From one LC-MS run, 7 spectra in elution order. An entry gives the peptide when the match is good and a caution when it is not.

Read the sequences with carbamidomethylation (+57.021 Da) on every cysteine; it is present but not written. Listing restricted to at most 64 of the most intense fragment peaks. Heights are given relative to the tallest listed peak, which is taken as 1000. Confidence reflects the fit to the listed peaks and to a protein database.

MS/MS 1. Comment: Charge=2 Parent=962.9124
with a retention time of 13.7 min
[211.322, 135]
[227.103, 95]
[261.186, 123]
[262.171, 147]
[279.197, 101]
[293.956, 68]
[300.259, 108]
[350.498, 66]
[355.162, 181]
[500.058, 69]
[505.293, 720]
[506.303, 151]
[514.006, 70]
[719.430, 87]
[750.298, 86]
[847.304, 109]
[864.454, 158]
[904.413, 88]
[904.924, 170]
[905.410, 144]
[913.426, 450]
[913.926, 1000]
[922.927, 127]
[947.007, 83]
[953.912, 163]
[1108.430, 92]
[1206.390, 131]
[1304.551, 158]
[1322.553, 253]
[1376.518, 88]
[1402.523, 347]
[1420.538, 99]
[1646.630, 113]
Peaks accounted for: y_2 (279.197) | y_4 (505.293) | y_6 (719.430) | b_7 (847.304) | b_12 (1420.538) | b_14 (1646.630) | y_2-H2O (261.186) | y_2-NH3 (262.171) | b_10-H3PO4 (1108.430) | b_12-H3PO4 (1322.553) | b_12-H2O (1402.523) | b_13-H2O²⁺ (750.298) | precursor-H3PO4²⁺ (913.926) | precursor-H2O²⁺ (953.912) | int(PE) (227.103) | int(PEQ) (355.162)
Match: SR(+6)SS(ph)NNDDEDLTPEQK(+4) (toss-up, 40%); else SR(+6)S(ph)SNNDDEDLTPEQK(+4) (long shot, 35%); else S(ph)R(+6)SSNNDDEDLTPEQK(+4) (long shot, 10%)
The site of the modification is ambiguous.

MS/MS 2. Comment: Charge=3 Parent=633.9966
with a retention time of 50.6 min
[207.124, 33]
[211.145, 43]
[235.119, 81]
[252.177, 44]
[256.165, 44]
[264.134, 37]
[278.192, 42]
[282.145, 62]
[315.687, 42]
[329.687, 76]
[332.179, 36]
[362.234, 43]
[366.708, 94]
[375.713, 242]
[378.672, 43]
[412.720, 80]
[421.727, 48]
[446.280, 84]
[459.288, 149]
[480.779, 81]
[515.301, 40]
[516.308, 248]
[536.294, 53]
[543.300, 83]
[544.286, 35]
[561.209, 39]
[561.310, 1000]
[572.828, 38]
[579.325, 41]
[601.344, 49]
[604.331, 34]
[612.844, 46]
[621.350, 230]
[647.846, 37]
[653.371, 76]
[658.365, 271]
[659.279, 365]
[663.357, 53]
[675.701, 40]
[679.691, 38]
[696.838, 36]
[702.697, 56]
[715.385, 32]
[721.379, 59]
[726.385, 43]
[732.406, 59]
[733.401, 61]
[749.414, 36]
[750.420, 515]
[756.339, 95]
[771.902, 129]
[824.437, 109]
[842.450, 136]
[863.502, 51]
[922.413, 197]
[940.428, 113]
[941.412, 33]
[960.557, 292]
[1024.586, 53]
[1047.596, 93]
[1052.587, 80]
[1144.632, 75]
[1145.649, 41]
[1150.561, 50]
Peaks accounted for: y_3 (362.234) | y_4 (459.288) | y_5 (516.308) | y_6 (653.371) | y_7 (750.420) | y_7²⁺ (375.713) | y_8 (863.502) | y_9 (960.557) | y_9²⁺ (480.779) | y_10 (1047.596) | y_11 (1144.632) | y_11²⁺ (572.828) | y_12²⁺ (621.350) | b_5 (659.279) | b_6 (756.339) | b_6²⁺ (378.672) | b_8 (940.428) | b_10 (1150.561) | y_7-NH3 (733.401) | y_12-NH3²⁺ (612.844) | b_4-H3PO4 (446.280) | b_5-H3PO4 (561.310) | b_6-H3PO4 (658.365) | b_6-H3PO4²⁺ (329.687) | b_8-H3PO4 (842.450) | b_8-H2O (922.413) | b_8-H3PO4²⁺ (421.727) | b_10-H3PO4 (1052.587) | precursor-H3PO4³⁺ (601.344) | int(PH-CO) (207.124) | int(PL) (211.145) | int(PH) (235.119) | int(PPS-H2O) (264.134) | int(PPS) (282.145)
Match: R(+6)TLS(ph)DPPSPLPHGPPNK(+4) (likely, 70%); else R(+6)T(ph)LSDPPSPLPHGPPNK(+4) (long shot, 25%)
The site of the modification is ambiguous.
Organism: Homo sapiens

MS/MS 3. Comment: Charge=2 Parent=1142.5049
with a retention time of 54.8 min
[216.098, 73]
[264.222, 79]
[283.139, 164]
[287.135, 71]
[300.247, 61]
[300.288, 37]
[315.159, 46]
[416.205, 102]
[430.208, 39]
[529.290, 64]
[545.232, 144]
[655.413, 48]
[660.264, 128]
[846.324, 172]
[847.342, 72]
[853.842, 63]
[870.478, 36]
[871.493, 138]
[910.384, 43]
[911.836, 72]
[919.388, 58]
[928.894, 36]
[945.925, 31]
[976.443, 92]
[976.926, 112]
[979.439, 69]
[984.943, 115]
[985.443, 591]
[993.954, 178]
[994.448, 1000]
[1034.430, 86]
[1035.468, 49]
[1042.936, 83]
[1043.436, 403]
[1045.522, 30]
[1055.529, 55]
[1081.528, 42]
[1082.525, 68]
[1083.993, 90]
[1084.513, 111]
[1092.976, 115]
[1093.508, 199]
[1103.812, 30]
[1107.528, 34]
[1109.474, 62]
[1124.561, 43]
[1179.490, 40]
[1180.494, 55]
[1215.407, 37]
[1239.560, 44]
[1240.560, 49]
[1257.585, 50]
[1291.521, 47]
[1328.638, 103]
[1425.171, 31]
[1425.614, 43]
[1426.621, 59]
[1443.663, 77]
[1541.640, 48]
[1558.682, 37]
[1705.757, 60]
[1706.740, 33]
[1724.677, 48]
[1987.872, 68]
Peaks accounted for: y_2 (264.222) | y_5 (655.413) | y_7 (871.493) | y_10 (1240.560) | y_12 (1426.621) | y_13 (1541.640) | y_18²⁺ (1043.436) | y_19²⁺ (1092.976) | y_9-H3PO4 (1055.529) | y_11-H3PO4 (1257.585) | y_12-H3PO4 (1328.638) | y_13-H3PO4 (1443.663) | y_14-H3PO4 (1558.682) | y_15-H3PO4 (1705.757) | y_17-H3PO4²⁺ (945.925) | y_18-H3PO4 (1987.872) | y_18-H3PO4²⁺ (994.448) | y_18-H2O²⁺ (1034.430) | precursor-H3PO4²⁺ (1093.508) | int(PGQ) (283.139) | int(PGQF) (430.208) | int(PGQFDD) (660.264)
Match: VVPGQFDDADSS(ph)DSENR(+6)DLK(+4) (toss-up, 60%); else VVPGQFDDADS(ph)SDSENR(+6)DLK(+4) (toss-up, 40%)
The site of the modification is ambiguous.
Organism: Homo sapiens

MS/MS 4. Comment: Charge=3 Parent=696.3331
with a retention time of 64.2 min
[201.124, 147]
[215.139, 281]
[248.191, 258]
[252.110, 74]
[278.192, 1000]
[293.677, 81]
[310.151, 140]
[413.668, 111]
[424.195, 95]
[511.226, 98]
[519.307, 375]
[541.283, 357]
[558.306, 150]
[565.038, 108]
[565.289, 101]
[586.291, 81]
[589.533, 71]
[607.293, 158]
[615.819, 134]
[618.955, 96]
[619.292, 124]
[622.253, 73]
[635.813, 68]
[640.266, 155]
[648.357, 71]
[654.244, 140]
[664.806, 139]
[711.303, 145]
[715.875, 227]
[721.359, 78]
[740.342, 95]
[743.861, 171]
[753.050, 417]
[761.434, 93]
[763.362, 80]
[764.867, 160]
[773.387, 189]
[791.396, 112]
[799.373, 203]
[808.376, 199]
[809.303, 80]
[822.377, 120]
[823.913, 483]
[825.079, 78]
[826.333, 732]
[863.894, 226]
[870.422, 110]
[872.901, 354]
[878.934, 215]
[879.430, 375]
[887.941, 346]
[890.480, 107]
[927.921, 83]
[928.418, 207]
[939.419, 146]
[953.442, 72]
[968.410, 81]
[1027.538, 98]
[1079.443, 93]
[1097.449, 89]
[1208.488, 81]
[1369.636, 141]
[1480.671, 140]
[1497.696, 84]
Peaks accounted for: y_2 (278.192) | y_9²⁺ (607.293) | y_10²⁺ (664.806) | y_12²⁺ (764.867) | y_13²⁺ (822.377) | y_14²⁺ (872.901) | b_2 (215.139) | y_9-H3PO4²⁺ (558.306) | y_10-H3PO4²⁺ (615.819) | y_12-H3PO4²⁺ (715.875) | y_13-H3PO4²⁺ (773.387) | y_14-H3PO4²⁺ (823.913) | y_14-H2O²⁺ (863.894) | y_15-H3PO4²⁺ (887.941) | y_15-H2O²⁺ (927.921) | y_15-NH3²⁺ (928.418)
Match: TLQTDSIDSFETQR(+6)T(ph)PR(+6) (very likely, 85%); else TLQTDSIDS(ph)FETQR(+6)TPR(+6) (long shot, 10%); else TLQTDSIDSFET(ph)QR(+6)TPR(+6) (long shot, 5%)
The site of the modification is ambiguous.
Precursor mass error: +0.2 ppm
Organism: Homo sapiens

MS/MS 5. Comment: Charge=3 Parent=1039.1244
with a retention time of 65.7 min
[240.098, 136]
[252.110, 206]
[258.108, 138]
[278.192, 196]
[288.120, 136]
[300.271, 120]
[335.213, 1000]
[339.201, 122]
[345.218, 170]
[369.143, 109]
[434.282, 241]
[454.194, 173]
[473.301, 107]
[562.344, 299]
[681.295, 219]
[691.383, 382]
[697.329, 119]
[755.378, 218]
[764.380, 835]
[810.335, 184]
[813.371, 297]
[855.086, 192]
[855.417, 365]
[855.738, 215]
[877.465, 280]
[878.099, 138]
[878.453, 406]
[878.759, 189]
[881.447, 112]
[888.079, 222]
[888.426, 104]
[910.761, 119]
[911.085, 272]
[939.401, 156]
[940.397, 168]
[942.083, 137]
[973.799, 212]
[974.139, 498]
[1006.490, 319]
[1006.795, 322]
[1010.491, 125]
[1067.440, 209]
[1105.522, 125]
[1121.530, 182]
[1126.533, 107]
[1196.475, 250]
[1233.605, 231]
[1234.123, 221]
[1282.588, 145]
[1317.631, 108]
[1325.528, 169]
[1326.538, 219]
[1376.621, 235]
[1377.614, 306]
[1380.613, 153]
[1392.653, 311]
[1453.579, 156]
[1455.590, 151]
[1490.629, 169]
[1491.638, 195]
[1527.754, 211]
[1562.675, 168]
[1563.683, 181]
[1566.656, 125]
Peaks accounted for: y_3 (345.218) | y_14²⁺ (813.371) | y_22²⁺ (1282.588) | b_3 (288.120) | b_12²⁺ (681.295) | b_13 (1490.629) | y_14-H3PO4 (1527.754) | y_14-H3PO4²⁺ (764.380) | y_22-H3PO4²⁺ (1233.605) | b_5-H3PO4 (454.194) | b_11-H3PO4 (1126.533) | b_13-H3PO4 (1392.653) | b_13 isotope (1491.638)
Match: TGEPS(ph)PPHDILHEPPDVVS(ph)DDEK(+4)DHGK(+4) (toss-up, 60%)

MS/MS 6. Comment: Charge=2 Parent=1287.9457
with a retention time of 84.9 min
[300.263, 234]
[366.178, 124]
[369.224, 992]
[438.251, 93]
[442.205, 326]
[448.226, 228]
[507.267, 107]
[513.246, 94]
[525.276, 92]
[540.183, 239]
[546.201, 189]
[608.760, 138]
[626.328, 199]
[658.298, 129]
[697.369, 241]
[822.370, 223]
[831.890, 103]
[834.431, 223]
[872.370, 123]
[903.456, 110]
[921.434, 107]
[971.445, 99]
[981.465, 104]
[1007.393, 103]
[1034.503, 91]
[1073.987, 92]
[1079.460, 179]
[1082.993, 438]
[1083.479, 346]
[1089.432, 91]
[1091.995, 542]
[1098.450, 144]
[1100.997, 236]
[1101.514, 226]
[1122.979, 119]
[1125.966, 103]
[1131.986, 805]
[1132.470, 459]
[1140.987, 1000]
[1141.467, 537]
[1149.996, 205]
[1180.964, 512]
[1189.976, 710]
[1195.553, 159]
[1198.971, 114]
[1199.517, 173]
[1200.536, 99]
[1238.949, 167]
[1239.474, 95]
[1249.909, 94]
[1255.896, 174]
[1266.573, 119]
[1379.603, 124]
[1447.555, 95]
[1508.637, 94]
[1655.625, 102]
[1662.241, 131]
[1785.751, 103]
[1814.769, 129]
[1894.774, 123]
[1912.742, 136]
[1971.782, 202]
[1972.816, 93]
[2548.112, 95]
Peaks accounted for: y_3 (369.224) | b_3 (366.178) | b_4 (513.246) | b_5 (626.328) | b_6 (697.369) | b_7 (834.431) | y_4-H3PO4 (438.251) | y_5-H3PO4 (525.276) | b_8-H3PO4 (903.456) | precursor-H3PO4²⁺ (1238.949)
Match: LHDFLAHS(ph)S(ph)EES(ph)EETSS(ph)PPR (long shot, 25%); else LHDFLAHS(ph)SEES(ph)EET(ph)SS(ph)PPR (long shot, 15%); else LHDFLAHSSEES(ph)EET(ph)S(ph)S(ph)PPR (long shot, 10%); else LHDFLAHSS(ph)EES(ph)EET(ph)SS(ph)PPR (long shot, 10%)
The site of the modification is ambiguous.

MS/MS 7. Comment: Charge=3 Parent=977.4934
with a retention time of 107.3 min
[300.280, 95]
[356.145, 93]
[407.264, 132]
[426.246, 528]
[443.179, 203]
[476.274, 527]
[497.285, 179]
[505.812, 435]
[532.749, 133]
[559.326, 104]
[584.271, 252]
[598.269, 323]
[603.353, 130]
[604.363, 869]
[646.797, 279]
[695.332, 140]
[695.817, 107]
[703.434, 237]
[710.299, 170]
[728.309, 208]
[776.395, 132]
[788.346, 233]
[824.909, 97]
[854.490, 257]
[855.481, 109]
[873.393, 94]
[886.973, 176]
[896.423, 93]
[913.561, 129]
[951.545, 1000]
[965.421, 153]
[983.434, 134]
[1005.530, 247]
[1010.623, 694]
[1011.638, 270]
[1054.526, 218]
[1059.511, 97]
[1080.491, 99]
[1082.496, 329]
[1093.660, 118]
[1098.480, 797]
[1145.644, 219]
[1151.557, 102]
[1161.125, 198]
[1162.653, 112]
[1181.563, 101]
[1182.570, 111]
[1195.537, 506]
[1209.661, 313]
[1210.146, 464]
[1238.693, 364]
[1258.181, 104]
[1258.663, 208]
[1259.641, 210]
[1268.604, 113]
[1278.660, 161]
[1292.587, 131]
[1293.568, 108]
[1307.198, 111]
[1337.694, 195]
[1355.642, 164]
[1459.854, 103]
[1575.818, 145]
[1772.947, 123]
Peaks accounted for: y_5 (604.363) | y_6 (703.434) | y_8 (913.561) | y_9 (1010.623) | y_9²⁺ (505.812) | y_11 (1278.660) | y_14 (1575.818) | b_4 (443.179) | b_7 (728.309) | b_10 (983.434) | b_11 (1082.496) | b_12 (1181.563) | b_13 (1268.604) | b_14 (1355.642) | y_10-H3PO4 (1093.660) | b_7-H2O (710.299) | b_10-H2O (965.421) | int(PEE) (356.145) | int(PPIV) (407.264) | b_12 isotope (1182.570)
Match: SPEEPSTPGTVVSSPSIST(ph)PPIVPDIQK(+4) (toss-up, 45%); else SPEEPSTPGTVVSSPSIS(ph)TPPIVPDIQK(+4) (toss-up, 40%)
The site of the modification is ambiguous.
Organism: Homo sapiens

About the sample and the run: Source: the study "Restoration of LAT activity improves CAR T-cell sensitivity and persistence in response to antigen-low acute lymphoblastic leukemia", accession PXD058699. The sample was obtained from Homo sapiens. Conditions of this sample: strain: Jurkat (CD22BBz CAR clone) co-incubated with NALM6; material: cells; time: 15 min co-incubation; extract: phosphopeptides (TiO2 and Fe-NTA enrichment); fraction: high pH fraction 5. The sample was digested using trypsin. Fragmentation by HCD; spectra measured on Q Exactive HF-X.